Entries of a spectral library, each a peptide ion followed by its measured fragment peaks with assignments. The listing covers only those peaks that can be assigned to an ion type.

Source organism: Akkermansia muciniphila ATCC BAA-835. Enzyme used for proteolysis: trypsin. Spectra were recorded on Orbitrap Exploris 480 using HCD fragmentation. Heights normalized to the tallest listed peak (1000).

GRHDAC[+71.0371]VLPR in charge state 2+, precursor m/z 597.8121
  110.071 (510) (imm. H)
  112.087 (146) (imm. R-NH3)
  175.119 (439) (y1)
  197.103 (321) (b2-NH3)
  214.130 (309) (b2)
  255.145 (503) (y2-NH3)
  272.172 (320) (y2)
  356.154 (150) (b6^2)
  368.228 (98) (y3-NH3)
  385.258 (128) (y3)
  405.687 (147) (b7^2)
  449.190 (130) (b4-NH3)
  466.215 (690) (b4)
  491.250 (447) (y8^2)
  588.801 (199) (prec-H2O^2)
  589.297 (934) (prec-NH3^2)
  658.366 (184) (y5)
  729.407 (1000) (y6)
  810.371 (321) (b7)
  844.436 (550) (y7)
  895.459 (262) (a8)
  923.450 (696) (b8)
  981.496 (756) (y8)
Est. probability: 0.90

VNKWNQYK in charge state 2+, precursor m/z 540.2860
  101.071 (44) (imm. Q)
  129.102 (814) (y1-H2O)
  130.086 (122) (y1-NH3)
  136.076 (182) (imm. Y)
  147.113 (227) (y1)
  159.091 (71) (imm. W)
  186.124 (70) (a2)
  197.092 (113) (b2-NH3)
  214.119 (172) (b2)
  243.109 (44) (internal NQ)
  243.145 (129) (internal NK)
  301.130 (41) (internal WN)
  310.176 (178) (y2)
  325.187 (63) (b3-NH3)
  406.173 (35) (internal NQY)
  420.223 (51) (y3-H2O)
  421.208 (82) (y3-NH3)
  425.214 (105) (y6-NH3^2)
  433.730 (339) (y6^2)
  438.235 (76) (y3)
  482.237 (228) (y7-NH3^2)
  490.751 (556) (y7^2)
  528.293 (85) (b4)
  531.281 (35) (prec-H2O^2)
  531.771 (250) (prec-NH3^2)
  535.247 (55) (y4-NH3)
  552.277 (375) (y4)
  592.252 (40) (internal WNQY)
  642.334 (35) (b5)
  721.329 (113) (y5-NH3)
  738.357 (1000) (y5)
  770.390 (55) (b6)
  849.431 (71) (y6-NH3)
  866.452 (556) (y6)
  963.463 (94) (y7-NH3)
  980.495 (235) (y7)
Est. probability: 0.99

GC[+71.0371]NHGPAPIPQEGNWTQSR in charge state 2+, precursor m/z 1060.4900
  110.071 (67) (imm. H)
  175.119 (62) (y1)
  262.151 (42) (y2)
  390.208 (37) (y3)
  436.255 (31) (internal PIPQ)
  455.182 (250) (a4)
  483.176 (306) (b4)
  491.255 (52) (y4)
  512.204 (69) (a5)
  523.172 (60) (b5-NH3)
  540.198 (378) (b5)
  601.777 (47) (y10^2)
  637.254 (32) (b6)
  677.333 (43) (y5)
  680.292 (75) (a7)
  691.261 (49) (b7-NH3)
  706.850 (39) (y12^2)
  708.288 (371) (b7)
  791.388 (30) (y6)
  805.336 (25) (b8)
  819.408 (113) (y15^2)
  848.400 (162) (y7)
  887.935 (329) (y16^2)
  890.430 (154) (a9)
  901.394 (74) (b9-NH3)
  918.425 (647) (b9)
  936.445 (23) (y17-NH3^2)
  944.957 (113) (y17^2)
  977.445 (71) (y8)
  1031.976 (29) (y18^2)
  1051.979 (634) (prec-NH3^2)
  1105.498 (23) (y9)
  1143.531 (43) (b11)
  1185.532 (43) (y10-NH3)
  1202.554 (1000) (y10)
  1272.573 (66) (b12)
  1315.655 (33) (y11)
  1412.691 (410) (y12)
  1483.733 (42) (y13)
  1580.783 (262) (y14)
  1637.808 (310) (y15)
Est. probability: 0.90